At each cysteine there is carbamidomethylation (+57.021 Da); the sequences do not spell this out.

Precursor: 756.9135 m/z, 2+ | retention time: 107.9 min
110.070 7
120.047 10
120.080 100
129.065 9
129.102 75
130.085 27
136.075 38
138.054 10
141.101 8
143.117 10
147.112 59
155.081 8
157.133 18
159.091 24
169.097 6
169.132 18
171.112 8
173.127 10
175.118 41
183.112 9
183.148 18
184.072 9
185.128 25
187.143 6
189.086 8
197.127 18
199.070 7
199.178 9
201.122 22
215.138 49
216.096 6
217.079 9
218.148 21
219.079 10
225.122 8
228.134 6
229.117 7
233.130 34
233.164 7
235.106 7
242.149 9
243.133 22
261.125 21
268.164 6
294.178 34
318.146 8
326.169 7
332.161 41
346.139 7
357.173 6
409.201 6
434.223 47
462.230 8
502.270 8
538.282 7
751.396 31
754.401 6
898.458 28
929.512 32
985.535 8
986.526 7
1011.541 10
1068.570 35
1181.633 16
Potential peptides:
* LAM[+15.9949]IGIFGFLAESK (99%)
Modified residues: oxidation on M3 | Calculated mass: 1511.8058 Da | Share of listed intensity explained: 45% | Bond coverage: 8 of 13 | Taxon: Phaeocystis antarctica | Neutral mass: 1511.812 Da | Order not shown by the fragments: L1-A2, G8-L10, A11-S13
Peak annotations:
| m/z | ion |
|---|---|
| 147.11 | y1 +K |
| 434.22 | y4 +AES |
| 751.40 | y7 +GFL |
| 898.46 | y8 +F |
| 1011.54 | y9 +I |
| 1068.57 | y10 +G |
| 1181.63 | y11 +I |
| 185.13 | b2 +LA |
| 332.16 | b3 +M[+15.9949] |
| 502.27 | b5 +IG |
| 129.10 | y1-H2O |
| 130.09 | y1-NH3 |
| 268.16 | b3-CH4SO |
| 157.13 | a2 |
| 318.15 | int(M[+15.9949]IG) |
| 120.08 | imm F |

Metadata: The sample material stems from Phaeocystis antarctica. The study examines how the Antarctic haptophyte Phaeocystis antarctica responds to a matrix of iron and vitamin B12 conditions, testing whether it requires B12. Cultures were analysed by label-free shotgun proteomics with proteogenomics, which detected a B12-independent methionine synthase fusion protein (MetE-fusion). Proteins were cut into peptides with trypsin. Instrument for these spectra: Q Exactive.